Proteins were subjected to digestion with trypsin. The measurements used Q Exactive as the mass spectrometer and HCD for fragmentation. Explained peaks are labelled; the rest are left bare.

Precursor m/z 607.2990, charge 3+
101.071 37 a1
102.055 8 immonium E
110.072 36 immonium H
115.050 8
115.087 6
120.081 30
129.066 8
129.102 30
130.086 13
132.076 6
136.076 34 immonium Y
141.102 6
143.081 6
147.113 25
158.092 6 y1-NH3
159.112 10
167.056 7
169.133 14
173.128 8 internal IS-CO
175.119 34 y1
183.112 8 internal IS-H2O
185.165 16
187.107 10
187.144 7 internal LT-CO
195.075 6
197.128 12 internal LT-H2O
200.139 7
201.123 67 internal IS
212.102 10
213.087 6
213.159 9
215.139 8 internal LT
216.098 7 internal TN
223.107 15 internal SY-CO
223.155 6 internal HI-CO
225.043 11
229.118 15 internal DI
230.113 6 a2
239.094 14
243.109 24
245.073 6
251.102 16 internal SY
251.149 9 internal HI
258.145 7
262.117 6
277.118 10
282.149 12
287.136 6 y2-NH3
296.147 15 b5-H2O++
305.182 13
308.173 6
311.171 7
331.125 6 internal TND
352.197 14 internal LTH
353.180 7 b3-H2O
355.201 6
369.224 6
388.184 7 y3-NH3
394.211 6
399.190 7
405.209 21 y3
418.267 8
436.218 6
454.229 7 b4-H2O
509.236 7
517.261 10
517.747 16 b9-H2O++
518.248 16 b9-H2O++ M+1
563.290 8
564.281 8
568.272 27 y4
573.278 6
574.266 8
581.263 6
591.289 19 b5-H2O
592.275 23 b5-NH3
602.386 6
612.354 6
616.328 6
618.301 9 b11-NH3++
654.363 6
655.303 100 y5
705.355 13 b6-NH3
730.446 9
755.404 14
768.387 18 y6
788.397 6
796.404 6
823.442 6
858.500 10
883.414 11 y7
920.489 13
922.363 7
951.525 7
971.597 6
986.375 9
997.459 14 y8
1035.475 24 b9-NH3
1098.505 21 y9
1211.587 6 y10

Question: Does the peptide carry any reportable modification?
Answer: No reportable modification.

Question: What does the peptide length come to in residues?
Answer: 15 residues long.

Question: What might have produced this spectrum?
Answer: QELTHITNDISYTER, probability 0.99